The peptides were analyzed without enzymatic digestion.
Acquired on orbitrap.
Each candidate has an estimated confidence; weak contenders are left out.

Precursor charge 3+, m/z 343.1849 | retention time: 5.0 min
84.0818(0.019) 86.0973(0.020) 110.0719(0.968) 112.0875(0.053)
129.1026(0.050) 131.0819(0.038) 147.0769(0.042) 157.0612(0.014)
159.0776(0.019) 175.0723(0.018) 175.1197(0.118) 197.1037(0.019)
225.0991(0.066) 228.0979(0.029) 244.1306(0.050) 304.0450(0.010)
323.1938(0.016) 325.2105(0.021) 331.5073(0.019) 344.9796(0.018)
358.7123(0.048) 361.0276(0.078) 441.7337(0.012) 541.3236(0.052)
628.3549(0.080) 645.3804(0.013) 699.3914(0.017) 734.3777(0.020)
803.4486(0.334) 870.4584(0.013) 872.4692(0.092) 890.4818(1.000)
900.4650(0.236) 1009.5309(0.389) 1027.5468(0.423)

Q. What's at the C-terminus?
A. Arginine, symbol R.

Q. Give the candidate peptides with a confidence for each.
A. {"HSSASGGIRR": "almost certain, 99%"}

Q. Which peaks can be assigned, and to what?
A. 175.1197 is y1 | 645.3804 is y6 | 323.1938 is y6++ | 358.7123 is y7++ | 803.4486 is y8 | 890.4818 is y9 | 225.0991 is b2 | 541.3236 is y5-NH3 | 628.3549 is y6-NH3 | 699.3914 is y7-NH3 | 872.4692 is y9-H2O | 197.1037 is a2 | 1027.5468 is prec | 131.0819 is int(SA-CO) | 147.0769 is int(SS-CO) | 157.0612 is int(SS-H2O) | 159.0776 is int(SA) | 175.0723 is int(SS) | 86.0973 is Imm-L/I | 110.0719 is Imm-H | 112.0875 is Imm-R-NH3

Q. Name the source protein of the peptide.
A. Calmodulin-regulated spectrin-associated protein 2 (CAMSAP2, Q08AD1), residues 404 to 413.

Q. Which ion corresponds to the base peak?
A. Ion y9 is the peak at m/z 890.4818: the last 9 residues (SSASGGIRR), charge 1+.

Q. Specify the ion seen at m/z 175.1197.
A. Ion: y1. m/z: 175.1197. Corresponds to the last residue (R), charge 1+.

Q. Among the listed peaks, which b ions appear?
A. b2.